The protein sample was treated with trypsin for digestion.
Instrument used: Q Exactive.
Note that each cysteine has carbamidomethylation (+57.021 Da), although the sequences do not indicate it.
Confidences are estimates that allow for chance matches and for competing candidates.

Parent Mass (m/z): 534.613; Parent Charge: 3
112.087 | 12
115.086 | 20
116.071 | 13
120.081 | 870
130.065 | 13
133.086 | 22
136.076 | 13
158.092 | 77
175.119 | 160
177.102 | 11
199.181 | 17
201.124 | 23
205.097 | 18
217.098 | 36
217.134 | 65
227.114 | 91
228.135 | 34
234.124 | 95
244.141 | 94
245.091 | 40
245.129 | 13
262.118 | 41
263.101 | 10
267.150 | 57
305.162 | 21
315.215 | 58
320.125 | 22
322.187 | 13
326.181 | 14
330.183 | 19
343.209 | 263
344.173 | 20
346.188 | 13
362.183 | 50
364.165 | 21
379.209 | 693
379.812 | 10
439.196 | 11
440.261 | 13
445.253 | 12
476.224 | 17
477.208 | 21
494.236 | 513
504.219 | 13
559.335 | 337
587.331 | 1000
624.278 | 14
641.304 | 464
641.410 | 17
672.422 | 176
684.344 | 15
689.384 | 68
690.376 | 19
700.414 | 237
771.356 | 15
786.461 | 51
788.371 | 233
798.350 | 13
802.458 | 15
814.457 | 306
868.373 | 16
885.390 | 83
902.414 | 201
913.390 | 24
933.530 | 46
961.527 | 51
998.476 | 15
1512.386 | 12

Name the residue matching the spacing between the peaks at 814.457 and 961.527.
The match is phenylalanine (F): gap 147.070, residue mass 147.068.

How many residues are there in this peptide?
Its length is 13 residues.

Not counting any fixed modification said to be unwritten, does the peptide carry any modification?
The answer is no.

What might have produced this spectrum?
* SRVPFINFFDGFR (99%)

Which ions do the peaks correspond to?
| m/z | ion |
|---|---|
| 112.087 | immonium R-NH3 |
| 120.081 | immonium F |
| 158.092 | y1-NH3 |
| 175.119 | y1 |
| 177.102 | GF-CO internal |
| 205.097 | GF internal |
| 217.134 | PF-CO internal |
| 227.114 | b2-NH3 |
| 228.135 | IN internal |
| 234.124 | NF-CO internal |
| 244.141 | b2 |
| 245.129 | PF internal |
| 262.118 | NF internal |
| 263.101 | FD internal |
| 305.162 | y2-NH3 |
| 315.215 | a3 |
| 320.125 | FDG internal |
| 322.187 | y2 |
| 326.181 | b3-NH3 |
| 343.209 | b3 |
| 362.183 | y3-NH3 |
| 379.209 | y3 |
| 440.261 | b4 |
| 476.224 | y4-H2O |
| 477.208 | y4-NH3 |
| 494.236 | y4 |
| 559.335 | a5 |
| 587.331 | b5 |
| 624.278 | y5-NH3 |
| 641.304 | y5 |
| 672.422 | a6 |
| 700.414 | b6 |
| 786.461 | a7 |
| 788.371 | y6 |
| 814.457 | b7 |
| 885.390 | y7-NH3 |
| 902.414 | y7 |
| 933.530 | a8 |
| 961.527 | b8 |
| 998.476 | y8-NH3 |

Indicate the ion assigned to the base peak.
The ion b5 accounts for m/z 587.331: the first 5 residues (SRVPF), charge 1+.